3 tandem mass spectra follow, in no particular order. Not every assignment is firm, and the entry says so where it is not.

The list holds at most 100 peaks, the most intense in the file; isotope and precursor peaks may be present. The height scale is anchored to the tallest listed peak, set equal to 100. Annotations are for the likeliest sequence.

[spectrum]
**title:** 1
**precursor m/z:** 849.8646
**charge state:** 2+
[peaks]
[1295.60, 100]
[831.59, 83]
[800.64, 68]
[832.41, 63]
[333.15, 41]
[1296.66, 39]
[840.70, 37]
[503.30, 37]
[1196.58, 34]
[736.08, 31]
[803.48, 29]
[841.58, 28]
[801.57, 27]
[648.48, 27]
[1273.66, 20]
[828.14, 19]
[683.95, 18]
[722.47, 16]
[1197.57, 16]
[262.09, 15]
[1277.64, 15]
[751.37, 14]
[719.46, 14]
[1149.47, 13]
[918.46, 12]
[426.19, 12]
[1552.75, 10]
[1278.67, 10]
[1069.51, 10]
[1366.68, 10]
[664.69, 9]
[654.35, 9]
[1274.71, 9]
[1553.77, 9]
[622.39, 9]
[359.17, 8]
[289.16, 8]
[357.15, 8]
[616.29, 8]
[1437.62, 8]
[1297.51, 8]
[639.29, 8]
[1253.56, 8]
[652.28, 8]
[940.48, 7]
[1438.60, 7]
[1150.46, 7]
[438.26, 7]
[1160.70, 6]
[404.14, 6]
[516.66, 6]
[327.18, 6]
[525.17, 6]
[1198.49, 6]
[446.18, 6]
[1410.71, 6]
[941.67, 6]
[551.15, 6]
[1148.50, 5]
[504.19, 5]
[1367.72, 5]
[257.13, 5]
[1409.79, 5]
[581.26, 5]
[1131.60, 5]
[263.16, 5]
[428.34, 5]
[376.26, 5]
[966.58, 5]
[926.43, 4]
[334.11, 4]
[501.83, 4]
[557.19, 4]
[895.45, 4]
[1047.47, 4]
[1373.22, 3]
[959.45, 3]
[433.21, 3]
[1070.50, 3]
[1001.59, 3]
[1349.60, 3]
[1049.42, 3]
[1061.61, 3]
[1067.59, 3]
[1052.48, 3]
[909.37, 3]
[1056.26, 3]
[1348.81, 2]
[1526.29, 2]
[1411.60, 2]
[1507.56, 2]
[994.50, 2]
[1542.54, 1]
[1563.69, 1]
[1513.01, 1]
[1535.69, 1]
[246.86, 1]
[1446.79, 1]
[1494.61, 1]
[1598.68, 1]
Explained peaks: y4 446.18; y5 503.30; y9 918.46; y10 1047.47; y12 1295.60; y12^2+ 648.48; y13 1366.68; y13^2+ 683.95; y14^2+ 719.46; b3 333.15; b4 404.14; b6 652.28; b8 895.45; b9 966.58; b10 1067.59; b11 1196.58; b12 1253.56; b15 1552.75; y4-H2O 428.34; y12-H2O 1277.64; y13-NH3 1349.60; b10-H2O 1049.42; b15-NH3 1535.69; a4 376.26; y2 or b2 262.09; parent-H2O^2+ 840.70; y5 M+1 504.19; b11 M+1 1197.57; y12-H2O M+1 1278.67; y12 M+1 1296.66; y13 M+1 1367.72; b15 M+1 1553.77
Putative peptide: FNAAPEENATEGPSDK with a sodium ion in place of a proton (+21.982 Da) (unlocalised)
Match confidence: probable

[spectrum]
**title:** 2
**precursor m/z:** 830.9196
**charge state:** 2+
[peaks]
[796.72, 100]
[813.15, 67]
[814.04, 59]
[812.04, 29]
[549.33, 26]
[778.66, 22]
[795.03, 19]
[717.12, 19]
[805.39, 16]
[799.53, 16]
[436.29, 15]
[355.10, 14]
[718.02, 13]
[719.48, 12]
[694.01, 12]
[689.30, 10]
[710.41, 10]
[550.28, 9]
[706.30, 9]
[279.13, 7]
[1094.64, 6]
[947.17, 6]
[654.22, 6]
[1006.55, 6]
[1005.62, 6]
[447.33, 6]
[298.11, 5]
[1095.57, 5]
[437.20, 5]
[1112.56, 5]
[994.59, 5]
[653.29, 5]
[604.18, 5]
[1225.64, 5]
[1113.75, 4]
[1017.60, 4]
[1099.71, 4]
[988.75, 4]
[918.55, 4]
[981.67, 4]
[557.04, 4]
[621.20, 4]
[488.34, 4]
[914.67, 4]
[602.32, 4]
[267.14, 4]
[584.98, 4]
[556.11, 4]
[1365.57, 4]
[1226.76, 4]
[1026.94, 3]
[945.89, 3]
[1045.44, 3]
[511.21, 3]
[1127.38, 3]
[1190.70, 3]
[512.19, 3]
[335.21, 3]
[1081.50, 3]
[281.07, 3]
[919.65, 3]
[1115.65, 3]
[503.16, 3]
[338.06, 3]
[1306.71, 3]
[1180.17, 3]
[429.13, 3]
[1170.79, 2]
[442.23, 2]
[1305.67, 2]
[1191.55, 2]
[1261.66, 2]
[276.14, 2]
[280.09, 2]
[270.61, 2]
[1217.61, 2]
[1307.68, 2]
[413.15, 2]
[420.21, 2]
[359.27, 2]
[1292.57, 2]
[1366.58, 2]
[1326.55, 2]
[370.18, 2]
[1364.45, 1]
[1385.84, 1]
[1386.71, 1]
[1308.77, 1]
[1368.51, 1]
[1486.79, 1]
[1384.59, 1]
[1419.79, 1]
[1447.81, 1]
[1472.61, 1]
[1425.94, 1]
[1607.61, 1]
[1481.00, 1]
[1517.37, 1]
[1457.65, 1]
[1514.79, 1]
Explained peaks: y2 335.21; y3 436.29; y4 549.33; y6 719.48; y8 918.55; y9 1005.62; y11 1190.70; y12 1305.67; b11 1112.56; b12 1225.64; b14 1486.79; y10-H2O 1115.65; b10-H2O 981.67; b11-H2O 1094.64; y3 M+1 437.20; y4 M+1 550.28; y8 M+1 919.65; y11 M+1 1191.55; b12 M+1 1226.76
Putative peptide: ELLN[Deamidated]GQSAQGIITC[Carbamidomethyl]R
Match confidence: probable

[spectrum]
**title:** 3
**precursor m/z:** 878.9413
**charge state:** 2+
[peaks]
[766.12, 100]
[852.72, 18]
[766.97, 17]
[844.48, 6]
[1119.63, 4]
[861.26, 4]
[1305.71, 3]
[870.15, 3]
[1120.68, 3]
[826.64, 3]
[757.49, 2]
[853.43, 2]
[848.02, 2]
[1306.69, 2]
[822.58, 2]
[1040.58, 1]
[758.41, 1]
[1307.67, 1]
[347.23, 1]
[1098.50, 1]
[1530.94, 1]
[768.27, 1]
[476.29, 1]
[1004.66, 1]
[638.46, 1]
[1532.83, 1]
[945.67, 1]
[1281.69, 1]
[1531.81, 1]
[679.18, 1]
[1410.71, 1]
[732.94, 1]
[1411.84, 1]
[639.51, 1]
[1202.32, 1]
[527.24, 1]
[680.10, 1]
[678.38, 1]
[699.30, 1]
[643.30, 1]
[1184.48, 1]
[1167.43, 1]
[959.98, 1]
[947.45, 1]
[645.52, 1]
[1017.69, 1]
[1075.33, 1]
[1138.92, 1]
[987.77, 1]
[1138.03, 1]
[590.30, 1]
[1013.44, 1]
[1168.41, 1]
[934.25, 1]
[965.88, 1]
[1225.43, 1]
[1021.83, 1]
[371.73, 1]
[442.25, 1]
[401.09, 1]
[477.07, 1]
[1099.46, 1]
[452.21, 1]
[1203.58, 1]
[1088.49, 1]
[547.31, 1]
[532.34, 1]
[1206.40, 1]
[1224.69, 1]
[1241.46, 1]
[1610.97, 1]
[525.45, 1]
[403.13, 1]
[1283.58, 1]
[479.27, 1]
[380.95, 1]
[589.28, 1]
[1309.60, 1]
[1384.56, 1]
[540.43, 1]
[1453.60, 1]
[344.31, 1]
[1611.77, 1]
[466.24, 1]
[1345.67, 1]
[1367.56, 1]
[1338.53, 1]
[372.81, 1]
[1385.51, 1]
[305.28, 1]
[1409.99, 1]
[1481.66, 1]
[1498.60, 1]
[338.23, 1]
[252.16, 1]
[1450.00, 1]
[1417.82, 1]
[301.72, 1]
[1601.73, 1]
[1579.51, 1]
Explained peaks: y9 1119.63; y10 1305.71; y12^2+ 766.12; parent-H2O^2+ 870.15; y9 M+1 1120.68; y10 M+1 1306.69
Putative peptide: LLPQWDD[Carbamidomethyl]DQIESLK
Match confidence: unlikely
Other possibilities: LLPQWDDD[Carbamidomethyl]QIESLK [unlikely]; LLPQWD[Carbamidomethyl]DDQIESLK [unlikely]
Positional isomers that this scan does not fully resolve.

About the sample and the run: Sampled organism(s): Saccharomyces cerevisiae. Proteins were digested with trypsin. Mass spectrometer: Orbitrap Fusion. Fragment masses are of low resolution, good to about 0.5 m/z.